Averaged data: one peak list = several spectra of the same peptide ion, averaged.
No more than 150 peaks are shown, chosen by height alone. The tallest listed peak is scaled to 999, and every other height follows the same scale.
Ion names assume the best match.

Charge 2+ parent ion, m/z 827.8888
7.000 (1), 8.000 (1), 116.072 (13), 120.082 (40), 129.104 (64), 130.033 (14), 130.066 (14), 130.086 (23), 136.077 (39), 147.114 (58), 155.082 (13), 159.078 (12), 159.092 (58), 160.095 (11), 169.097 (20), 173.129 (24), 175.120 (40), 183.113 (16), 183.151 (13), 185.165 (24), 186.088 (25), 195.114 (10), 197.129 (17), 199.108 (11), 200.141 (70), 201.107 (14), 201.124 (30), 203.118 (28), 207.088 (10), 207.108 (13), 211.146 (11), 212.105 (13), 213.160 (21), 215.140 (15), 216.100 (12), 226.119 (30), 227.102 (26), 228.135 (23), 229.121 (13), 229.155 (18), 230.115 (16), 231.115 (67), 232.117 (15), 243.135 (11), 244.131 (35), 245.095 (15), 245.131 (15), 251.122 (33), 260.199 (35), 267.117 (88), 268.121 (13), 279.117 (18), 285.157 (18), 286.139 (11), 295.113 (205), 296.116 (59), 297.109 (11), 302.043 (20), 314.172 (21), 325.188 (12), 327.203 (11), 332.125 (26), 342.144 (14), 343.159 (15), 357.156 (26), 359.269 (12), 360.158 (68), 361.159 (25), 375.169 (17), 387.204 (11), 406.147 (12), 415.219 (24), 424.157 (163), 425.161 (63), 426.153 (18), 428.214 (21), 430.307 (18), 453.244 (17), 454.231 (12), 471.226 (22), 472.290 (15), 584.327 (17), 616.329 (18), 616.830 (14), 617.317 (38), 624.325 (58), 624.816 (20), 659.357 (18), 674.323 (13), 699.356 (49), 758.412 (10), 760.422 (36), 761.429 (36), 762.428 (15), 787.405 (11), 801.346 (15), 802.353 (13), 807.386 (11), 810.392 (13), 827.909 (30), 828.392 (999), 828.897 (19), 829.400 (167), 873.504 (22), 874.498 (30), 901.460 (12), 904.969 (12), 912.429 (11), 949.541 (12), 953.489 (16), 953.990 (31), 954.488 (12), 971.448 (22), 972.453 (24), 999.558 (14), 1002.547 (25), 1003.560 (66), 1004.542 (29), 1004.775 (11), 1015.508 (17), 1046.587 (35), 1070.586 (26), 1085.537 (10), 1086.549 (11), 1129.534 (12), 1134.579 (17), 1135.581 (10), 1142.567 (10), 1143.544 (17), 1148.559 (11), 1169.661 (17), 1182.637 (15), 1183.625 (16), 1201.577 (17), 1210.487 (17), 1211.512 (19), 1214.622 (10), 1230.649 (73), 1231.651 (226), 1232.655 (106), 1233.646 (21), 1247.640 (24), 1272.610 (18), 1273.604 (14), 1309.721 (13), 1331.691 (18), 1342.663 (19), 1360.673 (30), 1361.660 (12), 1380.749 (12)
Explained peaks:
- 147.114: y(1)
- 260.199: y(2)
- 359.269: y(3)
- 430.307: y(4)
- 874.498: y(8)
- 1134.579: y(10)
- 1231.651: y(11)
- 616.329: y(11)²⁺
- 1360.673: y(12)
- 295.113: b(2)
- 424.157: b(3)
- 129.104: y(1)-H2O
- 130.086: y(1)-NH3
- 1214.622: y(11)-NH3
- 1342.663: y(12)-H2O
- 231.115: b(2)-CH4SO
- 360.158: b(3)-CH4SO
- 406.147: b(3)-H2O
- 267.117: a(2)
- 286.139: internal DAV
- 471.226: internal PMEL
- 120.082: imm(F)
- 232.117: b(2)-CH4SO iso1
- 268.121: a(2) iso1
- 296.116: b(2) iso1
- 361.159: b(3)-CH4SO iso1
- 425.161: b(3) iso1
- 616.830: y(11)²⁺ iso1
- 1135.581: y(10) iso1
- 1232.655: y(11) iso1
- 1233.646: y(11) iso2
- 1361.660: y(12) iso1
Potential peptides:
1. M(+15.99)FEPMELTN(+0.98)DAVIK: 99%
Modifications: oxidation on M1 and deamidation on N9 | Share of listed intensity explained: 31% | Source protein: Cell division protein FtsZ (ftsZ, P0A9A6) | Residues the ladder does not order: M1-F2, M5-E6, L7-D10

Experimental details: Sample source (organism): Escherichia coli. Dissociation method: HCD.